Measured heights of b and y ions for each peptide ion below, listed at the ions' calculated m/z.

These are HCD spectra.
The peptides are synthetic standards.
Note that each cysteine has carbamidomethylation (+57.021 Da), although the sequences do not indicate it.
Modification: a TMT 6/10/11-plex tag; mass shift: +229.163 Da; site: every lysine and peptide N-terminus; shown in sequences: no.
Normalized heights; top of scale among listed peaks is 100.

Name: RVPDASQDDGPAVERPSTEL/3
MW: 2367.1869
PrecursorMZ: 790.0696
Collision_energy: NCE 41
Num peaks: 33
132.102 4 y1
193.639 11 b1 2+
243.174 2 b2 2+
291.700 3 b3 2+
349.213 100 b4 2+
362.192 1 y3
384.732 6 b5 2+
386.271 21 b1
428.248 10 b6 2+
485.340 5 b2
492.277 13 b7 2+
546.277 11 y5
549.793 32 y10 2+
607.304 39 b9 2+
635.817 21 y12 2+
684.341 9 b11 2+
697.419 27 b4
702.378 12 y6
719.860 10 b12 2+
768.457 7 b5
769.394 2 b13 2+
831.421 15 y7
833.915 2 b14 2+
855.489 6 b6
930.489 13 y8
942.435 1 y18 2+
1001.526 17 y9
1098.579 19 y10
1155.600 33 y11
1213.601 8 b9
1270.627 13 y12
1385.654 5 y13
1671.782 2 y16

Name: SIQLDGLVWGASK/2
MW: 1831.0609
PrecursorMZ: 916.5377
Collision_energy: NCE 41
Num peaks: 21
317.202 100 b1
376.276 44 y1
430.286 62 b2
463.308 44 y2
534.345 25 y3
558.345 88 b3
591.366 71 y4
671.429 26 b4
777.446 81 y5
786.456 86 b5
843.477 68 b6
876.514 24 y6
956.561 61 b7
989.598 6 y7
1046.620 28 y8
1055.630 31 b8
1161.646 12 y9
1241.709 5 b9
1274.731 7 y10
1298.731 6 b10
1402.789 4 y11

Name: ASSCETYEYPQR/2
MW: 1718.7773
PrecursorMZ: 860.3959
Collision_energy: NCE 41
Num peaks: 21
175.119 100 y1
301.207 61 b1
303.178 6 y2
388.239 33 b2
400.230 68 y3
475.271 26 b3
563.294 93 y4
635.302 36 b4
692.336 7 y5
764.345 64 b5
855.400 13 y6
865.392 72 b6
956.447 25 y7
1028.456 29 b7
1085.490 7 y8
1157.498 41 b8
1245.521 6 y9
1320.562 5 b9
1332.552 6 y10
1419.584 11 y11
1545.673 7 b11

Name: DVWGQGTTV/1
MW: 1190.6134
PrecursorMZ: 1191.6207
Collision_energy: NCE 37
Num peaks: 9
219.134 2 y2
345.197 100 b1
444.266 57 b2
630.345 20 b3
687.366 19 b4
815.425 13 b5
872.446 7 b6
973.494 2 b7
1074.542 1 b8

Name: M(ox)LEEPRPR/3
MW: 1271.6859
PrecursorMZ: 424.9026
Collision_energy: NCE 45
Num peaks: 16
175.119 44 y1
214.640 3 y3 2+
263.166 100 y4 2+
272.172 66 y2
327.688 4 y5 2+
377.206 11 b1
392.209 3 y6 2+
428.273 2 y3
448.751 4 y7 2+
490.290 4 b2
525.326 9 y4
619.332 4 b3
654.368 1 y5
748.375 2 b4
783.411 2 y6
896.495 1 y7

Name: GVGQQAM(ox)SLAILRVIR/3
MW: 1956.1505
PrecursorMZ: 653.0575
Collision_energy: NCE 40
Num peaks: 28
175.119 100 y1
272.190 4 y4 2+
287.192 21 b1
288.203 9 y2
328.732 4 y5 2+
385.274 5 y6 2+
386.260 47 b2
387.271 21 y3
420.793 7 y7 2+
443.282 41 b3
477.335 28 y8 2+
520.851 22 y9 2+
571.340 89 b4
594.368 1 y10 2+
656.457 6 y5
699.399 52 b5
770.436 36 b6
785.951 3 b13 2+
786.456 3 y14 2+
835.485 3 b14 2+
835.990 1 y15 2+
840.578 12 y7
892.027 3 b15 2+
917.471 2 b7
953.662 5 y8
1004.503 3 b8
1040.694 9 y9
1188.624 1 b10

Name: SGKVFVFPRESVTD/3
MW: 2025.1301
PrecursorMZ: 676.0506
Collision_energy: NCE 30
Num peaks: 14
134.045 5 y1
235.092 42 y2
317.202 9 b1
366.244 26 b3 2+
415.779 53 b4 2+
489.313 62 b5 2+
538.847 70 b6 2+
612.381 100 b7 2+
803.389 29 y7
855.475 17 y13 2+
896.530 17 b12 2+
950.458 24 y8
1049.526 17 y9
1196.595 18 y10